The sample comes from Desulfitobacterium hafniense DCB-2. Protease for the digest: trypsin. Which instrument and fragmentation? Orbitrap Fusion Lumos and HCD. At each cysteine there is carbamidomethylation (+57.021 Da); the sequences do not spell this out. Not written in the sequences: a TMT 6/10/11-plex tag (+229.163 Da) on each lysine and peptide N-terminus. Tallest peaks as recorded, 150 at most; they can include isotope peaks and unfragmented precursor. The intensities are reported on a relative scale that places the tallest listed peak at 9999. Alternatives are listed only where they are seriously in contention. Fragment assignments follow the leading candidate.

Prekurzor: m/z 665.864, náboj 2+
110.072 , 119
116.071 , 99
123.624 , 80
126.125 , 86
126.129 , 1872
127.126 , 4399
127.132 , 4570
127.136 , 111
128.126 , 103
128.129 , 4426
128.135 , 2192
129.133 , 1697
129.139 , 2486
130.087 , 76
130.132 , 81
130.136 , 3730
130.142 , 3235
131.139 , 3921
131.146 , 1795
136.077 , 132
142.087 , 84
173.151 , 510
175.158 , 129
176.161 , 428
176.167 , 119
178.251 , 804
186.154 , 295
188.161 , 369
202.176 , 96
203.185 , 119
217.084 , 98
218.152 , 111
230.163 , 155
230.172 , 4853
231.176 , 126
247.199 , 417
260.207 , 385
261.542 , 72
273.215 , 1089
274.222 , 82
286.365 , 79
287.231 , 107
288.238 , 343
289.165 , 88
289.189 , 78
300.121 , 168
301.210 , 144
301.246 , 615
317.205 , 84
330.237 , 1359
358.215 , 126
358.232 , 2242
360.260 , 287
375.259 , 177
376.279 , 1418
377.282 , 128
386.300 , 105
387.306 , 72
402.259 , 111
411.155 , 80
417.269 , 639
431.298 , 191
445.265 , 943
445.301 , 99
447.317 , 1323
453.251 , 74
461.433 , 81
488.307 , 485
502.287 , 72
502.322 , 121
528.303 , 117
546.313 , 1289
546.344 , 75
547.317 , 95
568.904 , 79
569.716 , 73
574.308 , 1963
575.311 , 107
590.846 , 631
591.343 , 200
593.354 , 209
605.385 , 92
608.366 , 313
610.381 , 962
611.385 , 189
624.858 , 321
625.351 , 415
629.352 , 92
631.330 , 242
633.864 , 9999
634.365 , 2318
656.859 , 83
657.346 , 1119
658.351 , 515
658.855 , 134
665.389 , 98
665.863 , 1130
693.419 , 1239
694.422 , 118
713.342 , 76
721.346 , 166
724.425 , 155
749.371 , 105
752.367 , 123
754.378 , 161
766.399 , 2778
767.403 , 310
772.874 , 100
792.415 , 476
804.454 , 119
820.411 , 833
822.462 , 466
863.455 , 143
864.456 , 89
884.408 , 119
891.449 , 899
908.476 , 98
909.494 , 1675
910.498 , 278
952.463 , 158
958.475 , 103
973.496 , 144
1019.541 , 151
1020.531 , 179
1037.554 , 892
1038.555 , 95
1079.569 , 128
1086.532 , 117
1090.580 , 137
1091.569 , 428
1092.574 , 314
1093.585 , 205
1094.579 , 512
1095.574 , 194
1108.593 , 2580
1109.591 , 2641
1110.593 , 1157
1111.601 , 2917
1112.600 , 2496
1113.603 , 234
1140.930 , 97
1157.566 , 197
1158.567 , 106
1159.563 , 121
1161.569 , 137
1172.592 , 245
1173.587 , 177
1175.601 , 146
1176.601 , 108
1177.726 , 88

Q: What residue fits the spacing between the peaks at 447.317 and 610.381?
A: The gap comes to 163.064. The residue that fits is tyrosine (Y), residue mass 163.063.

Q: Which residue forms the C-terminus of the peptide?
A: K, that is, lysine.

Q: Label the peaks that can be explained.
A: 633.864 precursor-CH4SO++; 230.172 cleaved tag; 127.132 tag reporter; 128.129 tag reporter; 127.126 tag reporter; 131.139 tag reporter; 130.136 tag reporter; 130.142 tag reporter; 129.139 tag reporter; 634.365 precursor-CH4SO++ isotope; 358.232 b1; 128.135 tag reporter; 574.308 b3; 126.129 tag reporter; 131.146 tag reporter; 129.133 tag reporter; 909.494 y6-CH4SO; 376.279 y1; 330.237 a1; 447.317 y2; 546.313 a3; 693.419 y4-CH4SO; 665.863 precursor++; 657.346 precursor-NH3++; 610.381 y3; 445.265 b2; 891.449 b6-CH4SO; 820.411 b5-CH4SO; 417.269 a2; 822.462 y5-CH4SO; 910.498 y6-CH4SO isotope; 593.354 y3-NH3; 611.385 y3 isotope; 721.346 b4; 973.496 y6; 136.077 Imm-Y; 377.282 y1 isotope; 231.176 cleaved tag isotope; 884.408 b5; 694.422 y4-CH4SO isotope; 127.136 tag reporter; 575.311 b3 isotope; 128.126 tag reporter; 547.317 a3 isotope; 126.125 tag reporter; 656.859 precursor-H2O++; 130.132 tag reporter

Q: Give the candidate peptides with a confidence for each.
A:
#1 QSEM(ox)YAK [99%]

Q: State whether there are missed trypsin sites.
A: No, none.

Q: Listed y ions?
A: y1, y2, y3 and y6.